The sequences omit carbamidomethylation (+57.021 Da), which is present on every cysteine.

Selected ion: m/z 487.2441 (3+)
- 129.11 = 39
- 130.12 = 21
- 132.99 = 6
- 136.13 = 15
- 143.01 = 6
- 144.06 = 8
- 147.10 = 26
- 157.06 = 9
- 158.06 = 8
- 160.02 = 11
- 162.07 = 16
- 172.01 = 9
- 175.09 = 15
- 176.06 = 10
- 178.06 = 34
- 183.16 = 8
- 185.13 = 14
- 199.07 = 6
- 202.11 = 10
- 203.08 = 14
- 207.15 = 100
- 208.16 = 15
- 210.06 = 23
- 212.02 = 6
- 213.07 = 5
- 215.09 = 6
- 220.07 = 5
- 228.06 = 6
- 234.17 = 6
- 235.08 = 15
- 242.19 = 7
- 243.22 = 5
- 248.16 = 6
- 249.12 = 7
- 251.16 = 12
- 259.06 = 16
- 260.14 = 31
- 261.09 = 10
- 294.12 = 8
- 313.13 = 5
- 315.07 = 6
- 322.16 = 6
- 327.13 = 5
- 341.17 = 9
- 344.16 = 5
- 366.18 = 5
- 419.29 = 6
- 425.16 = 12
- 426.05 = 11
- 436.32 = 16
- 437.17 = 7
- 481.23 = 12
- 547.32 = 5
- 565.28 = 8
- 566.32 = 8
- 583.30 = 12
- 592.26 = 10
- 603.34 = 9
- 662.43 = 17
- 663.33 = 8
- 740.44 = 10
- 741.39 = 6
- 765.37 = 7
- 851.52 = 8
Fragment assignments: y(1)-H2O (129.11); y(1) (147.10); a(2) (207.15); b(2) (235.08); y(2)-H2O (242.19); y(2) (260.14); a(3) (294.12); b(3) (322.16); b(4) (436.32); p-H2O^3+ (481.23); b(6) (592.26); y(5) (603.34); y(6) (740.44); y(6) 13C (741.39)
Candidate: SFSNGVQHLDDLK
Confidence in the match: high
PTMs: none | Monoisotopic mass: 1458.7103 Da | Backbone bonds with an ion: 8 of 12 | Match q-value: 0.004 | Precursor neutral mass: 1458.710 Da | Order not shown by the fragments: S1-F2, G5-V6, L9-D11

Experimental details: The proteins were cleaved with trypsin. Fragmentation mode: HCD. The fragment scans are low resolution (about ±0.5 m/z).